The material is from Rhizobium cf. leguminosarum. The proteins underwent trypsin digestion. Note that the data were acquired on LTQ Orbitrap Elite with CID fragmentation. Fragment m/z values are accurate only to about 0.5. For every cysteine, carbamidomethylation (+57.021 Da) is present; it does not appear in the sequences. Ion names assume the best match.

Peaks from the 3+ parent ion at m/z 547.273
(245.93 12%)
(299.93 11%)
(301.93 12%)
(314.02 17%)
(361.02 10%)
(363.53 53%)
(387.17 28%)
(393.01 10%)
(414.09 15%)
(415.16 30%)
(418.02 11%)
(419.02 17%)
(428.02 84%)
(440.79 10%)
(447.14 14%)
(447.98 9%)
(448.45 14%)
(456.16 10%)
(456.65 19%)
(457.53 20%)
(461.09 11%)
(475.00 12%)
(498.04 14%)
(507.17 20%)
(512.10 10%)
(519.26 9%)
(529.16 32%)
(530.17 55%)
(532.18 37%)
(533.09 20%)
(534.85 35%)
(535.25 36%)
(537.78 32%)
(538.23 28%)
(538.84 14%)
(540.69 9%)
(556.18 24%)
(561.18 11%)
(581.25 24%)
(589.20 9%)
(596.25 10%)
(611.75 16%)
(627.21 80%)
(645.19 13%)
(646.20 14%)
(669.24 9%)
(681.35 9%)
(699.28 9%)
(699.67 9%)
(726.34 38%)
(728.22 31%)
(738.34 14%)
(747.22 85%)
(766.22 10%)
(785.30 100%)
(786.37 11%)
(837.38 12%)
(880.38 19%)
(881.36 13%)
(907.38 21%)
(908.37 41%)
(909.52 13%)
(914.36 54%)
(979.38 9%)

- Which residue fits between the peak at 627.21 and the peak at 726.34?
  The two peaks differ by 99.13; this matches valine (V), residue mass 99.07.

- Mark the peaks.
  418.02	y4
581.25	y5 +Y
728.22	y6 +F
785.30	y7 +G
914.36	y8 +E
507.17	y9²⁺ +V
556.18	b6
627.21	b7 +A
726.34	b8 +V
363.53	b8²⁺
428.02	b9²⁺ +E
456.65	b10²⁺ +G
530.17	b11²⁺ +F
669.24	b13²⁺ +YD
747.22	b15²⁺ +GV
538.23	b6-H2O
837.38	b9-H2O
611.75	b12²⁺ or y12-H2O²⁺
786.37	y7 isotope

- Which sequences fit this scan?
  - RADGGVAVEGFYDGVK: confident, 99%

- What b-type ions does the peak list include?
  b6, b7, b8, b9, b10, b11, b13 and b15.

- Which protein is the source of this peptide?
  Peptidase M20 dimerisation domain-containing protein (A4A59_04215, A0A154IA90, Rhizobium leguminosarum), residues 248 to 263; it is shared, with other genes numbering 15.